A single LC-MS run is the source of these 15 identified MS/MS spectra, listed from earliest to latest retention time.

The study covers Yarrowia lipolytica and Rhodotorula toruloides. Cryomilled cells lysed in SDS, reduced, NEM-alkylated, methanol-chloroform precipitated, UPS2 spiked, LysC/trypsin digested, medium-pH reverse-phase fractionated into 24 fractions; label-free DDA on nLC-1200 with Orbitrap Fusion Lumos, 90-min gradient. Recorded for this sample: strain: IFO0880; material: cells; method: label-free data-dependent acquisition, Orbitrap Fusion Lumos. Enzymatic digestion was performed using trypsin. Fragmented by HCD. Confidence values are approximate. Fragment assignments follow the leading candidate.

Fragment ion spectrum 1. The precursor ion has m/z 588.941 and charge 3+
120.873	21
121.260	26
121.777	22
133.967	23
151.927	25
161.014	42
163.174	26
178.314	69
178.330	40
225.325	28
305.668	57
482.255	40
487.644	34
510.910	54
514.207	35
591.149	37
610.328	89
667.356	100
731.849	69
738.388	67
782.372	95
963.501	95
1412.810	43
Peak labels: 610.328: y6, 305.668: y6^2, 667.356: y7 +G, 738.388: y8 +A, 963.501: y10 +PQ, 482.255: y10^2, 731.849: y14^2, 782.372: y15^2 +T, 514.207: b9^2
Suggested sequence: NSTSM[+15.9949]HQPQAGPSGPPR
Assignment confidence: 0.90

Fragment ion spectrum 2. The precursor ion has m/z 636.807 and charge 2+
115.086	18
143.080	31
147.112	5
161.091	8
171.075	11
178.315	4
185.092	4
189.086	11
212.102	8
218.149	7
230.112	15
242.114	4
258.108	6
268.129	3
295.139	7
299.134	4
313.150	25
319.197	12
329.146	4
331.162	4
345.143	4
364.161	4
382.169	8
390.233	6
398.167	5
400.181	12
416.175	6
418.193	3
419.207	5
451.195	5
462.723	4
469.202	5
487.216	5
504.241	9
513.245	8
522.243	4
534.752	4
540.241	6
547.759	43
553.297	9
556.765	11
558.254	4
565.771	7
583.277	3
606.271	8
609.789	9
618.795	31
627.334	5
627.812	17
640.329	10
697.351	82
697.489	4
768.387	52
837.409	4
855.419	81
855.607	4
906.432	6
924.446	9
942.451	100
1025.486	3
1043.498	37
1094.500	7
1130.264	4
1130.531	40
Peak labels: 147.112: y1 +K, 218.149: y2 +A, 319.197: y3 +T, 390.233: y4 +A, 553.297: y5 +Y, 640.329: y6 +S, 697.351: y7 +G, 768.387: y8 +A, 855.419: y9 +S, 942.451: y10 +S, 1043.498: y11 +T, 1130.531: y12 +S, 565.771: y12^2, 143.080: b2 +AA, 230.112: b3 +S, 331.162: b4 +T, 418.193: b5 +S, 837.409: y9-H2O, 419.207: y9-H2O^2, 924.446: y10-H2O, 462.723: y10-H2O^2, 1025.486: y11-H2O, 513.245: y11-H2O^2, 556.765: y12-H2O^2, 212.102: b3-H2O, 313.150: b4-H2O, 400.181: b5-H2O, 487.216: b6-H2O, 558.254: b7-H2O, 115.086: a2, 161.091: internal ST-CO, 171.075: internal ST-H2O, 189.086: internal ST
Suggested sequence: AASTSSAGSYATAK
Assignment confidence: 0.99

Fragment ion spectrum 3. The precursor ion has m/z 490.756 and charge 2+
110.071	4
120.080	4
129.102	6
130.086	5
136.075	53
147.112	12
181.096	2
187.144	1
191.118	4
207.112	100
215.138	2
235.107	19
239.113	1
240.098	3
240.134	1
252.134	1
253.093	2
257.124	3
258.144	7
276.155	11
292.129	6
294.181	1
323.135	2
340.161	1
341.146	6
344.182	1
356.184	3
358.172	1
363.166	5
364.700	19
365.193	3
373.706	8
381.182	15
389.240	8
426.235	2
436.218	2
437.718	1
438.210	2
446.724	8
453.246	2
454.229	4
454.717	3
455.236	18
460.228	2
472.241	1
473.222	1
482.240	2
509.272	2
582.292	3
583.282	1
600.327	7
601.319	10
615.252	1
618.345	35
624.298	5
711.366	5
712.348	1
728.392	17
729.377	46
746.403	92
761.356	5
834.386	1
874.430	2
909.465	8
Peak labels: 147.112: y1 +K, 276.155: y2 +E, 389.240: y3 +L, 618.345: y5 +QT, 746.403: y6 +Q, 373.706: y6^2, 909.465: y7 +Y, 455.236: y7^2, 235.107: b2 +AY, 363.166: b3 +Q, 129.102: y1-H2O, 130.086: y1-NH3, 258.144: y2-H2O, 601.319: y5-NH3, 728.392: y6-H2O, 729.377: y6-NH3, 364.700: y6-H2O^2, 365.193: y6-NH3^2, 446.724: y7-NH3^2, 207.112: a2, 482.240: parent-NH3^2, 187.144: internal TL-CO, 215.138: internal TL, 257.124: internal QQ, 292.129: internal YQ, 340.161: internal QQT-H2O, 344.182: internal TLE, 358.172: internal QQT, 472.241: internal QTLE, 136.075: Y immonium
Suggested sequence: AYQQTLEK
Assignment confidence: 0.99

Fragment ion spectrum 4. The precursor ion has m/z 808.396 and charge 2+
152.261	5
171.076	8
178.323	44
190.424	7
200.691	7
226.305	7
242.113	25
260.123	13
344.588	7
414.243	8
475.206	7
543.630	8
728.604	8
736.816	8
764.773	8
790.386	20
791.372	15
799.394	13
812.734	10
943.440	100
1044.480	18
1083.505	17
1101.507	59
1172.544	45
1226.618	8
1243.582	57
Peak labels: 943.440: y9, 1044.480: y10 +T, 1101.507: y11 +G, 1172.544: y12 +A, 1243.582: y13 +A, 260.123: b3 +TSA, 1083.505: y11-H2O, 171.076: b2-H2O, 242.113: b3-H2O, 799.394: parent-H2O^2
Suggested sequence: TSAIAAGTPAASSSHMR
Assignment confidence: 0.90

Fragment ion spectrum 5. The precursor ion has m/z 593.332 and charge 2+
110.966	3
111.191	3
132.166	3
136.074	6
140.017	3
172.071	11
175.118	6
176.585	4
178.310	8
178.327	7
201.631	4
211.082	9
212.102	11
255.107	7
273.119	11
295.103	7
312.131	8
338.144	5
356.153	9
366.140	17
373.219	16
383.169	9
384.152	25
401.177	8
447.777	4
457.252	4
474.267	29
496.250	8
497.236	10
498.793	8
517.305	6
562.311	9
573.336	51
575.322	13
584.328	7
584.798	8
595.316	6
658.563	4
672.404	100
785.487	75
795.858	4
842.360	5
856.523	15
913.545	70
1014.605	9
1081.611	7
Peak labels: 175.118: y1 +R, 373.219: y3 +PT, 474.267: y4 +T, 573.336: y5 +V, 672.404: y6 +V, 785.487: y7 +I, 856.523: y8 +A, 913.545: y9 +G, 172.071: b2 +NG, 273.119: b3 +T, 401.177: b5 +GA, 498.793: y10-H2O^2, 255.107: b3-H2O, 312.131: b4-H2O, 383.169: b5-H2O, 384.152: b5-NH3, 496.250: b6-H2O, 497.236: b6-NH3, 595.316: b7-H2O, 584.328: parent-H2O^2
Suggested sequence: NGTGAIVVTPTR
Assignment confidence: 0.99

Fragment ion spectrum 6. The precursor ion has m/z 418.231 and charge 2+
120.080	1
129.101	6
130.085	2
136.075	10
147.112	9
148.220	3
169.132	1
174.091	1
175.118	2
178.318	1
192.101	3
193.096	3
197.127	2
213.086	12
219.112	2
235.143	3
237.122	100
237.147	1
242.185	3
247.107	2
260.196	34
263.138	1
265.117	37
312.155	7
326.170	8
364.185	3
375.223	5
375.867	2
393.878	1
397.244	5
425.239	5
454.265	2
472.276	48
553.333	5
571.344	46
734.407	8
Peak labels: 147.112: y1 +K, 260.196: y2 +I, 375.223: y3 +D, 472.276: y4 +P, 571.344: y5 +V, 734.407: y6 +Y, 265.117: b2 +TY, 364.185: b3 +V, 129.101: y1-H2O, 130.085: y1-NH3, 242.185: y2-H2O, 454.265: y4-H2O, 553.333: y5-H2O, 247.107: b2-H2O, 237.122: a2, 169.132: internal VP-CO, 197.127: internal VP, 213.086: internal PD, 235.143: internal YV-CO, 263.138: internal YV, 312.155: internal VPD, 326.170: internal PDI, 425.239: internal VPDI, 136.075: Y immonium
Suggested sequence: TYVPDIK
Assignment confidence: 0.99

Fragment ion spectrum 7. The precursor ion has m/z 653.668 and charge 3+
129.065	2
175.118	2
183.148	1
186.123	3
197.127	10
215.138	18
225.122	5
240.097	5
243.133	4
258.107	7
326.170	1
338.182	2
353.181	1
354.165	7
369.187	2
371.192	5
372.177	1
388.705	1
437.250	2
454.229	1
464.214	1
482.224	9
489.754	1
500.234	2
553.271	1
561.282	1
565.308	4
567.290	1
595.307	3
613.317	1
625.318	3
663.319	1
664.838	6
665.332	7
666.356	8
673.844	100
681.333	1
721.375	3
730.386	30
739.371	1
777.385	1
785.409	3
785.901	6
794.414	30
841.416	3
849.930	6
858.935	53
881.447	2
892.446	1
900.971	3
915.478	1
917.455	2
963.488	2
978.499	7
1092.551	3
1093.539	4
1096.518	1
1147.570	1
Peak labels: 175.118: y1 +R, 338.182: y2 +Y, 437.250: y3 +V, 565.308: y4 +Q, 666.356: y5 +T, 794.414: y6 +Q, 881.447: y7 +S, 978.499: y8 +P, 489.754: y8^2, 625.318: y10^2 +RD, 673.844: y11^2 +P, 730.386: y12^2 +L, 858.935: y14^2 +EQ, 915.478: y15^2 +I, 243.133: b2 +EI, 372.177: b3 +E, 500.234: b4 +Q, 613.317: b5 +L, 777.385: y6-NH3, 388.705: y6-H2O^2, 664.838: y11-H2O^2, 665.332: y11-NH3^2, 721.375: y12-H2O^2, 785.409: y13-H2O^2, 785.901: y13-NH3^2, 849.930: y14-H2O^2, 225.122: b2-H2O, 354.165: b3-H2O, 482.224: b4-H2O, 595.307: b5-H2O, 963.488: b8-H2O, 1147.570: b10-H2O, 215.138: a2, 240.097: internal EQ-H2O, 258.107: internal EQ, 353.181: internal IEQ-H2O, 369.187: internal PRD, 371.192: internal IEQ, 553.271: internal PRDPS, 681.333: internal PRDPSQ
Suggested sequence: EIEQLPRDPSQTQVYR
Assignment confidence: 0.99

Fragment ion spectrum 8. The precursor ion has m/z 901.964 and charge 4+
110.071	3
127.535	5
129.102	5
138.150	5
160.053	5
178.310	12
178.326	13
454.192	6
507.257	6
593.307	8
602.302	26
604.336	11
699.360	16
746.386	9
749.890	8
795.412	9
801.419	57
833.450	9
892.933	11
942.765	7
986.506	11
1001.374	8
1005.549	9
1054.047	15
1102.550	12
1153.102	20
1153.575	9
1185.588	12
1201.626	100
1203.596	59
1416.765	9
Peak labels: 604.336: y5, 833.450: y8 +TGA, 1005.549: y10 +TA, 1416.765: y14, 1054.047: y20^2, 1153.102: y22^2 +PT, 1201.626: y23^2 +P, 801.419: y23^3, 746.386: b6, 1102.550: b10, 1203.596: b11 +T, 602.302: b11^2, 699.360: b13^2 +PP, 749.890: b14^2 +T, 1153.575: b33^3, 129.102: y1-H2O, 507.257: b9-H2O^2, 1185.588: b11-H2O, 593.307: b11-H2O^2, 110.071: H immonium
Suggested sequence: LYRPESPTSATPPTPQQVHTPSQVTATGAPVFNK
Assignment confidence: 0.90

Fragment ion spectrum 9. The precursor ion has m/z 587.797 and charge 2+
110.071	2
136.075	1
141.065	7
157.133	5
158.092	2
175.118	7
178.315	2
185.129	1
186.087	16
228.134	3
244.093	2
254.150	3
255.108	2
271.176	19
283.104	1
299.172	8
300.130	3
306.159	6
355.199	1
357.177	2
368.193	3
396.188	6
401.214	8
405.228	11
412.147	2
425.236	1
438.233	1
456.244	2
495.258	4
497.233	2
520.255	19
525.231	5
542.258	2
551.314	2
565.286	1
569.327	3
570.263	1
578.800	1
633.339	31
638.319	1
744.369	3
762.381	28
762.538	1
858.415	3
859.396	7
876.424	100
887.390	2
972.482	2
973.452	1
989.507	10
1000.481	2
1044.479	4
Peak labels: 175.118: y1 +R, 306.159: y2 +M, 405.228: y3 +V, 520.255: y4 +D, 633.339: y5 +L, 762.381: y6 +E, 876.424: y7 +N, 989.507: y8 +I, 495.258: y8^2, 186.087: b3 +GGA, 299.172: b4 +I, 542.258: b6 +NE, 1000.481: b10, 744.369: y6-H2O, 858.415: y7-H2O, 859.396: y7-NH3, 972.482: y8-NH3, 396.188: b5-NH3, 525.231: b6-NH3, 638.319: b7-NH3, 158.092: a3, 271.176: a4, 157.133: internal AI-CO, 185.129: internal AI, 228.134: internal IN, 244.093: internal NE, 357.177: internal INE
Suggested sequence: GGAINELDVMR
Assignment confidence: 0.99

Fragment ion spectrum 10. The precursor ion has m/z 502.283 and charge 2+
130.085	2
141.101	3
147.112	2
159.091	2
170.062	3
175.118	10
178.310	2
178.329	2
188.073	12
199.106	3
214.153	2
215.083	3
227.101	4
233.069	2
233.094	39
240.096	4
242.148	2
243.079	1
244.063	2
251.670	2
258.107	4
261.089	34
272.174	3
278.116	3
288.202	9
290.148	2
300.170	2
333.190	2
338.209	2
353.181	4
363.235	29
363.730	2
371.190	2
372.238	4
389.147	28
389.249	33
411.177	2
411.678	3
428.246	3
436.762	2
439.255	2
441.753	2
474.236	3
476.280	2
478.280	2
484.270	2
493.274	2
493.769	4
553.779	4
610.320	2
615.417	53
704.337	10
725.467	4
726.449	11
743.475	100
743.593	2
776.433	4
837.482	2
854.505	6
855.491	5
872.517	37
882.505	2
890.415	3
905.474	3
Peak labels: 175.118: y1 +R, 288.202: y2 +L, 389.249: y3 +T, 251.670: y4^2 +L, 615.417: y5 +L, 743.475: y6 +Q, 372.238: y6^2, 872.517: y7 +E, 436.762: y7^2, 261.089: b2 +ME, 389.147: b3 +Q, 725.467: y6-H2O, 726.449: y6-NH3, 363.235: y6-H2O^2, 363.730: y6-NH3^2, 854.505: y7-H2O, 855.491: y7-NH3, 428.246: y7-NH3^2, 243.079: b2-H2O, 233.094: a2, 493.274: parent-H2O^2, 493.769: parent-NH3^2, 214.153: internal QL-CO, 240.096: internal EQ-H2O, 242.148: internal QL, 258.107: internal EQ, 353.181: internal EQL-H2O, 371.190: internal EQL
Suggested sequence: MEQLLTLR
Assignment confidence: 0.99

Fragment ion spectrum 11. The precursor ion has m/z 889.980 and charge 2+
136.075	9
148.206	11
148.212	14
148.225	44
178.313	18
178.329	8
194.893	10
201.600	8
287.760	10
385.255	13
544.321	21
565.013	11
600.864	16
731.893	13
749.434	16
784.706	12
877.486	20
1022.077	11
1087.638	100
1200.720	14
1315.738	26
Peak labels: 385.255: y3 +PLR, 749.434: y7, 877.486: y8 +Q, 1087.638: y10 +PI, 544.321: y10^2, 1200.720: y11 +L, 600.864: y11^2, 1315.738: y12 +D, 136.075: Y immonium
Suggested sequence: ASAYADLPIQHGGIPLR
Assignment confidence: 0.90

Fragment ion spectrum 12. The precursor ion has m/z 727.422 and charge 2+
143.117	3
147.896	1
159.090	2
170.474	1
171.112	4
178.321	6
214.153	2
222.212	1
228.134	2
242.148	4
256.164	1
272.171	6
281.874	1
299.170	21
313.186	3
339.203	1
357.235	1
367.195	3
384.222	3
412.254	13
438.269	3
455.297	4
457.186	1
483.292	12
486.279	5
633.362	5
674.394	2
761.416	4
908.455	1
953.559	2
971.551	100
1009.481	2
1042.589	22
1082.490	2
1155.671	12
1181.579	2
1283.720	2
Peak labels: 761.416: y7, 971.551: y9 +PL, 486.279: y9^2, 1042.589: y10 +A, 1155.671: y11 +L, 1283.720: y12 +Q, 171.112: b2 +AV, 299.170: b3 +Q, 412.254: b4 +L, 483.292: b5 +A, 633.362: y12-H2O^2, 143.117: a2, 455.297: a5, 214.153: internal QL-CO, 228.134: internal VQ, 242.148: internal QL, 313.186: internal QLA
Suggested sequence: AVQLAPLSETGVLR
Assignment confidence: 0.90

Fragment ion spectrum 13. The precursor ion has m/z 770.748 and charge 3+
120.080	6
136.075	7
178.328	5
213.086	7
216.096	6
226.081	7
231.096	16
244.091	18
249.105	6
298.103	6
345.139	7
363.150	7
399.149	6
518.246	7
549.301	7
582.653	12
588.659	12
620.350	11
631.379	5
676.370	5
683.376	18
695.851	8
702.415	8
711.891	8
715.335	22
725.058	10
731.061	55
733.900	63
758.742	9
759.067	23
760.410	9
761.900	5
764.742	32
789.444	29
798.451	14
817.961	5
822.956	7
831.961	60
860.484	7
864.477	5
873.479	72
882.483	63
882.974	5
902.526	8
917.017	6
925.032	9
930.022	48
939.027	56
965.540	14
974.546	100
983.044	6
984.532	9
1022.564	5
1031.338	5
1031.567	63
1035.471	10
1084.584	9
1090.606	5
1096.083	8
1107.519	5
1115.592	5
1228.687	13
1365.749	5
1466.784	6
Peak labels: 631.379: y5, 702.415: y6 +A, 789.444: y7 +S, 902.526: y8 +L, 1090.606: y10 +TS, 798.451: y15^2, 984.532: y18^2 +ESR, 1084.584: y20^2 +AE, 715.335: b7, 695.851: b14-H2O^2, 764.742: parent-H2O^3
Suggested sequence: AAAEESRPPPTLTSLSAETLLR
Assignment confidence: 0.90

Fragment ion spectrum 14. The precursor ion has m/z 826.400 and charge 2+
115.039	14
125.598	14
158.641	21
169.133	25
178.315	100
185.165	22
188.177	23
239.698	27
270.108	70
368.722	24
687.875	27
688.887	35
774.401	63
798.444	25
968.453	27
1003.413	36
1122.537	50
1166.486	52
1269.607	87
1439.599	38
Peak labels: 774.401: y8, 1122.537: y11 +NSF, 1269.607: y12 +F, 270.108: b3 +DPG
Suggested sequence: DPGLFNSFPSVASGEK
Assignment confidence: 0.90

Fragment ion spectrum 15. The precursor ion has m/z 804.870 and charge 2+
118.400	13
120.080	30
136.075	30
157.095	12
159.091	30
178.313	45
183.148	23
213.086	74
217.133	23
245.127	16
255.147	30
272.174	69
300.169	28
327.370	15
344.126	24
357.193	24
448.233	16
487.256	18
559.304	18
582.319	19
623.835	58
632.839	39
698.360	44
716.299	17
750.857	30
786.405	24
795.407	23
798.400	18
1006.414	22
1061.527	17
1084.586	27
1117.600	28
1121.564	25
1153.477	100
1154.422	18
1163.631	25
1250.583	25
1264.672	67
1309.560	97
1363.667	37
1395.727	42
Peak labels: 1006.414: y8, 1153.477: y9 +F, 1309.560: y11 +GV, 300.169: b2 +WL, 357.193: b3 +G, 272.174: a2, 120.080: F immonium, 159.091: W immonium
Suggested sequence: WLGVFDEEWQGDK
Assignment confidence: 0.90